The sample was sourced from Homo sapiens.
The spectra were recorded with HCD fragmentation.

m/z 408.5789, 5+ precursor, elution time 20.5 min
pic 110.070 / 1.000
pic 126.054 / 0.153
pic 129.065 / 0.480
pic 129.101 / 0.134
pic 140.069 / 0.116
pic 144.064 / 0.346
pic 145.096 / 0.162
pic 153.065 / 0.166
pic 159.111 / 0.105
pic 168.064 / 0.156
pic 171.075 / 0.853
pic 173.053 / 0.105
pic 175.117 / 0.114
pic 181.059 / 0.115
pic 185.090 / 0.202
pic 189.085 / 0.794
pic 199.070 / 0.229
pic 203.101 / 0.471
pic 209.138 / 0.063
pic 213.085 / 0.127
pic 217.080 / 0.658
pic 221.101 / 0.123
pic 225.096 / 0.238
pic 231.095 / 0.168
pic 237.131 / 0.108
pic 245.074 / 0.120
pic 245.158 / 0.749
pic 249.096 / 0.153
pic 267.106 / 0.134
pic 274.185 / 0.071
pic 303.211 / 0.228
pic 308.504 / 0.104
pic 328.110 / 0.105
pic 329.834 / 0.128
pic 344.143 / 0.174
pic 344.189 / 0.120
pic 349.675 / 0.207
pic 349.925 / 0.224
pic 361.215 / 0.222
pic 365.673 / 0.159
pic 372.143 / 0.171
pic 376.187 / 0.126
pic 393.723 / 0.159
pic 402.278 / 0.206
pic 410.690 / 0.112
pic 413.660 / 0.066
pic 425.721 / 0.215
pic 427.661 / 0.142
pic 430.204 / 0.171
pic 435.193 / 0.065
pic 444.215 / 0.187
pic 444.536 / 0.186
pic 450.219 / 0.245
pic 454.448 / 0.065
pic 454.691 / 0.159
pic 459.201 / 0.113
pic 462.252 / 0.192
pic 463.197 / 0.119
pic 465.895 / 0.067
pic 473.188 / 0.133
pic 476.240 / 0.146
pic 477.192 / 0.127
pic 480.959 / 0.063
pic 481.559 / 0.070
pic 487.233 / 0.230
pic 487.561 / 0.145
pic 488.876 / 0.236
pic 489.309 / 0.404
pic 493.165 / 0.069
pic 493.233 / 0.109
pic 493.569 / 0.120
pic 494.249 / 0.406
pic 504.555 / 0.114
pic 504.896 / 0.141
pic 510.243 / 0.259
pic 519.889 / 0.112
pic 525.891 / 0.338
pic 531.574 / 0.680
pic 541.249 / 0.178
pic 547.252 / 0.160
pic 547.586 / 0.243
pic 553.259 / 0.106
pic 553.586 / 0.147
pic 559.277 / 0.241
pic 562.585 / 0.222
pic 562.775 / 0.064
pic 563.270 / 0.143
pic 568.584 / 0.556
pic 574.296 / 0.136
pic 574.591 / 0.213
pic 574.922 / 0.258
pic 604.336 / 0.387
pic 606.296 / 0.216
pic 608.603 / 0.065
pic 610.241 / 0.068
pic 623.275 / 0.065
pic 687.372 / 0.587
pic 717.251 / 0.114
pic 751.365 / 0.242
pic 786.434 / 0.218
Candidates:
1. TDTEDEHSHHVM[Oxidation]DSVRQ 0.90
PTMs: oxidation on M12
Calculated mass: 2037.8446 Da
Precursor error: +6.6 ppm
Explained intensity: 18%
Source protein: Tetratricopeptide repeat protein 5 (TTC5, Q8N0Z6)
Position in protein: 151-167
Taxon: Homo sapiens
Observed mass: 2037.858 Da
Residues the ladder does not order: T1-T3, V11-Q17
Annotation: {"110.07": "Imm-H", "329.83": "y8+++", "425.72": "y7++", "450.22": "y11+++", "493.23": "y12+++", "493.57": "y12+++ M+1", "494.25": "y8++", "531.57": "y13+++", "562.78": "y9++", "574.30": "y10-CH4SO++", "574.59": "y14+++", "574.92": "y14+++ M+1", "606.30": "y10++"}